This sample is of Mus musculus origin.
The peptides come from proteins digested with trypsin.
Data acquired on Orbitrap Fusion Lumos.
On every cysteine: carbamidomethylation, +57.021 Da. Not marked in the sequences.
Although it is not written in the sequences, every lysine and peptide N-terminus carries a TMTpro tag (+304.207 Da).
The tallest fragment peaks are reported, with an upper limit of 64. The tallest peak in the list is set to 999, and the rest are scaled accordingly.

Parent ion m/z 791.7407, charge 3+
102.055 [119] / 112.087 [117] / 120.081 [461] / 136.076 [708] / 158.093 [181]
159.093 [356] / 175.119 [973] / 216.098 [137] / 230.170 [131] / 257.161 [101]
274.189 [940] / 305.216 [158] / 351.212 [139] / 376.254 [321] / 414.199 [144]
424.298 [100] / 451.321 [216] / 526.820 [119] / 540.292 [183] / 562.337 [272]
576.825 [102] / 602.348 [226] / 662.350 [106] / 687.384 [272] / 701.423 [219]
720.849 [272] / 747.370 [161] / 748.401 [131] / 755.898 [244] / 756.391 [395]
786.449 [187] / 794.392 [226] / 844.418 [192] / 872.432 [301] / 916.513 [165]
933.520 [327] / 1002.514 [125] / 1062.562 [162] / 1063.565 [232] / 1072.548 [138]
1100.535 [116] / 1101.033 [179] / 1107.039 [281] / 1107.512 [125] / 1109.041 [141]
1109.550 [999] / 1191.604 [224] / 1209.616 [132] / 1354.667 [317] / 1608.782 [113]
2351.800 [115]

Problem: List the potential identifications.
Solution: AWWDRYEEFVGLNEVR (very high, 99%)

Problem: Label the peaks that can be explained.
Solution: y1+ at 175.12, y2+ at 274.19, y6+ at 687.38, y7+ at 786.45, y8+ at 933.52, y9+ at 1062.56, y10+ at 1191.60, y11+ at 1354.67, y12++ at 755.90, b1+ at 376.25, b2+ at 562.34, b8++ at 720.85, b9++ at 794.39, b11++ at 872.43, y1-NH3+ at 158.09, y2-NH3+ at 257.16, y12-NH3++ at 747.37, y13-NH3+ at 1608.78, b5-NH3+ at 1002.51, internal GLNE at 414.20, immonium E at 102.06, immonium R-NH3 at 112.09, immonium F at 120.08, immonium Y at 136.08, immonium W at 159.09, tag ion at 305.22

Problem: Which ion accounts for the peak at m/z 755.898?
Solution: You are looking at y12++ at m/z 755.898, which corresponds to the last 12 residues (RYEEFVGLNEVR), charge 2+.